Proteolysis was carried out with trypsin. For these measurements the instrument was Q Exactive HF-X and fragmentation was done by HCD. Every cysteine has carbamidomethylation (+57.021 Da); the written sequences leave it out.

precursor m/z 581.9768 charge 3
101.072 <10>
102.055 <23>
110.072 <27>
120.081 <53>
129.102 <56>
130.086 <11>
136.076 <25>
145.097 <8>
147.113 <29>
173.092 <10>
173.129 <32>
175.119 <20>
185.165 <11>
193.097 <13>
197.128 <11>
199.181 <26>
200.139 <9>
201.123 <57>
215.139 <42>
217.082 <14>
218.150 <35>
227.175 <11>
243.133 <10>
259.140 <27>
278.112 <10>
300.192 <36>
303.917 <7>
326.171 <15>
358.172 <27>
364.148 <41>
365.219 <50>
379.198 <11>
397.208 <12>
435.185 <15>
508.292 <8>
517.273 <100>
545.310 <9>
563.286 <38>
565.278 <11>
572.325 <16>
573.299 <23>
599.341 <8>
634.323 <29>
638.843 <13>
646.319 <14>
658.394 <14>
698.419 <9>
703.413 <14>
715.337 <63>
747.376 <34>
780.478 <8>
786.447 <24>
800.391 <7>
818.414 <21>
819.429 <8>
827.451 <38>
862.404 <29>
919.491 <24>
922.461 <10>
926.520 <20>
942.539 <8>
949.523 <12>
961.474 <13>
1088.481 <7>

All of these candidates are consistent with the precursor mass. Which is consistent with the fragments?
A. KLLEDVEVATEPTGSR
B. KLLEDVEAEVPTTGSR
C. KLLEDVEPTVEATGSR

Candidate A.

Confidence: 99%
Annotation:
* 102.055 = immonium E
* 175.119 = y(1)
* 259.140 = y(5)++
* 517.273 = y(5)
* 573.299 = y(11)++
* 599.341 = b(5)
* 646.319 = y(6)
* 698.419 = b(6)
* 747.376 = y(7)
* 800.391 = y(8)-H2O
* 818.414 = y(8)
* 827.451 = b(7)
* 926.520 = b(8)